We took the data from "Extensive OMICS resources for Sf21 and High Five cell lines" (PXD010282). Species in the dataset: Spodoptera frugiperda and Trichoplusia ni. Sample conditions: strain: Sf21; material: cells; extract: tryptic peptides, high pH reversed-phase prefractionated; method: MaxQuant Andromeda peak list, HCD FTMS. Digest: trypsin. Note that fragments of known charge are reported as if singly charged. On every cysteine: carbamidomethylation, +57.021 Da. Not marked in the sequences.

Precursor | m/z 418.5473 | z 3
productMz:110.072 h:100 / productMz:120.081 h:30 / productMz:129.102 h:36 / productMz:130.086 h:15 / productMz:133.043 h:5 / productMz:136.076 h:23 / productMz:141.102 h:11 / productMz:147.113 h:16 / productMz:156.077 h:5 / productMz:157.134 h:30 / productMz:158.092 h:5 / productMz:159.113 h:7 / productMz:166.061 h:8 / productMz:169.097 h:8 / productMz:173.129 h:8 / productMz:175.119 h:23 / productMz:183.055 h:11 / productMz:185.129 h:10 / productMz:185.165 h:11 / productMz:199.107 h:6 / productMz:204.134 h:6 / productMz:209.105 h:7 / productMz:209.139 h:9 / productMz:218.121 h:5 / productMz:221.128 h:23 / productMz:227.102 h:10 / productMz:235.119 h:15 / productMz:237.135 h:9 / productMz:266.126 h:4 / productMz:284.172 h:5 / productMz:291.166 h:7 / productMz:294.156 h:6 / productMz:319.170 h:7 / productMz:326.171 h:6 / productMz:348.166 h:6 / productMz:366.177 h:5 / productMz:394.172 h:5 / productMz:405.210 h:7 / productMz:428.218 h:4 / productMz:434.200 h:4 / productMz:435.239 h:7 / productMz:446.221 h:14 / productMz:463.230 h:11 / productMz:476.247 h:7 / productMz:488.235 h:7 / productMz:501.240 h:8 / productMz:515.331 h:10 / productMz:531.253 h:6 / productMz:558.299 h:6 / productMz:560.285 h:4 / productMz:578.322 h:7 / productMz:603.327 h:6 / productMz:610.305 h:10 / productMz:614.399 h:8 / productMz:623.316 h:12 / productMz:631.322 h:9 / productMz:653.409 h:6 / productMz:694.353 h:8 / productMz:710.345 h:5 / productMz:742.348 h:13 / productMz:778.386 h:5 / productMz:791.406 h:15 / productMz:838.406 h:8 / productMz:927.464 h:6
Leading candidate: PEVHPAFANSGK
ID confidence: confident
Modified residues: none | Elemental formula: C56H84N16O17 | Calculated monoisotopic mass: 1252.6200 Da | Matched intensity: 46% | Order not shown by the fragments: P1-E2
Peak identities:
productMz:110.072 h:100 ion:immonium H / productMz:120.081 h:30 ion:immonium F / productMz:129.102 h:36 ion:y1-H2O / productMz:130.086 h:15 ion:y1-NH3 / productMz:133.043 h:5 ion:unassigned / productMz:136.076 h:23 ion:unassigned / productMz:141.102 h:11 ion:unassigned / productMz:147.113 h:16 ion:y1 / productMz:156.077 h:5 ion:unassigned / productMz:157.134 h:30 ion:unassigned / productMz:158.092 h:5 ion:unassigned / productMz:159.113 h:7 ion:unassigned / productMz:166.061 h:8 ion:unassigned / productMz:169.097 h:8 ion:unassigned / productMz:173.129 h:8 ion:unassigned / productMz:175.119 h:23 ion:unassigned / productMz:183.055 h:11 ion:unassigned / productMz:185.129 h:10 ion:unassigned / productMz:185.165 h:11 ion:unassigned / productMz:199.107 h:6 ion:a2 / productMz:204.134 h:6 ion:y2 / productMz:209.105 h:7 ion:unassigned / productMz:209.139 h:9 ion:unassigned / productMz:218.121 h:5 ion:unassigned / productMz:221.128 h:23 ion:unassigned / productMz:227.102 h:10 ion:b2 / productMz:235.119 h:15 ion:unassigned / productMz:237.135 h:9 ion:unassigned / productMz:266.126 h:4 ion:unassigned / productMz:284.172 h:5 ion:unassigned / productMz:291.166 h:7 ion:y3 / productMz:294.156 h:6 ion:unassigned / productMz:319.170 h:7 ion:unassigned / productMz:326.171 h:6 ion:b3 / productMz:348.166 h:6 ion:int(EVH-H2O) / productMz:366.177 h:5 ion:int(EVH) / productMz:394.172 h:5 ion:unassigned / productMz:405.210 h:7 ion:y4 / productMz:428.218 h:4 ion:unassigned / productMz:434.200 h:4 ion:unassigned / productMz:435.239 h:7 ion:a4 / productMz:446.221 h:14 ion:unassigned / productMz:463.230 h:11 ion:b4 / productMz:476.247 h:7 ion:y5 / productMz:488.235 h:7 ion:unassigned / productMz:501.240 h:8 ion:unassigned / productMz:515.331 h:10 ion:unassigned / productMz:531.253 h:6 ion:unassigned / productMz:558.299 h:6 ion:unassigned / productMz:560.285 h:4 ion:b5 / productMz:578.322 h:7 ion:unassigned / productMz:603.327 h:6 ion:a6 / productMz:610.305 h:10 ion:unassigned / productMz:614.399 h:8 ion:unassigned / productMz:623.316 h:12 ion:y6 / productMz:631.322 h:9 ion:b6 / productMz:653.409 h:6 ion:unassigned / productMz:694.353 h:8 ion:y7 / productMz:710.345 h:5 ion:unassigned / productMz:742.348 h:13 ion:unassigned / productMz:778.386 h:5 ion:b7 / productMz:791.406 h:15 ion:y8 / productMz:838.406 h:8 ion:unassigned / productMz:927.464 h:6 ion:unassigned